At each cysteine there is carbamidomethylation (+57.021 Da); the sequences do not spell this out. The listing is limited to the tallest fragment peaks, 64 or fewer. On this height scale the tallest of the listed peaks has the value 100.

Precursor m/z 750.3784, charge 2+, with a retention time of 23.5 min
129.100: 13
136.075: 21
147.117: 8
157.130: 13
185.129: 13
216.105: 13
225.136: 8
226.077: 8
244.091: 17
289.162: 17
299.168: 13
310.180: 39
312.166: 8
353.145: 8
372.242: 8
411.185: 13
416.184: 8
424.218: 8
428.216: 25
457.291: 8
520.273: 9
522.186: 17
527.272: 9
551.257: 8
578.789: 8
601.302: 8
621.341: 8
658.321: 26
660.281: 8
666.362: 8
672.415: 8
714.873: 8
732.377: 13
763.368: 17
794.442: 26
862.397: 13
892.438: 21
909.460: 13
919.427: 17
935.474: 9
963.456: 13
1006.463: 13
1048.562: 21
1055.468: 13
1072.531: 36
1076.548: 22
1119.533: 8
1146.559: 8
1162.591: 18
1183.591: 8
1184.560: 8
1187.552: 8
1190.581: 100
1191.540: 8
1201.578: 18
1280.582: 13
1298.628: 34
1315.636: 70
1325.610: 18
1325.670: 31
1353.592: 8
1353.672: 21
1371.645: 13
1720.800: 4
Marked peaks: {"310.180": "y2 +YK", "424.218": "y3 +N", "794.442": "y6 +RTI", "1072.531": "y8 +YD", "1201.578": "y9 +E", "601.302": "y9(2+)", "1315.636": "y10 +N", "658.321": "y10(2+)", "714.873": "y11(2+) +L", "185.129": "b2 +AL", "299.168": "b3 +N", "428.216": "b4 +E", "862.397": "b7 +YDR", "963.456": "b8 +T", "1076.548": "b9 +I", "1190.581": "b10 +N", "520.273": "y4-NH3", "892.438": "y7-NH3", "1183.591": "y9-H2O", "1184.560": "y9-NH3", "411.185": "b4-NH3", "1162.591": "a10", "522.186": "int NEYD", "136.075": "imm Y"}
Putative IDs:
#1 ALNEYDRTINYK | 0.99
Modifications: none | Theoretical neutral mass: 1498.7416 Da | Error: +0.4 ppm | Intensity explained: 53% | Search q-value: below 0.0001 | Protein match: Deoxyribonuclease (LOC122141485, A0A9Q9XN64) | Residues: 63-74 | Neutral mass: 1498.742 Da

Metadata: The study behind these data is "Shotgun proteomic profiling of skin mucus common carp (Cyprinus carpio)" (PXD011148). Sample from Cyprinus carpio. The study examines how common carp skin mucus proteins change after exposure to the ciliate parasite Ichthyophthirius multifiliis. Fish were exposed by cohabitation with naturally infected gourami, and their skin mucus was sampled at 1 and 9 days post-exposure, alongside non-exposed controls (3 fish per group). Sample details: material: skin mucus; treatment: Ichthyophthirius multifiliis exposure by cohabitation; time: 1 day post-exposure; group: exposed 1 day. Cleavage enzyme: trypsin. Instrument | TripleTOF 5600.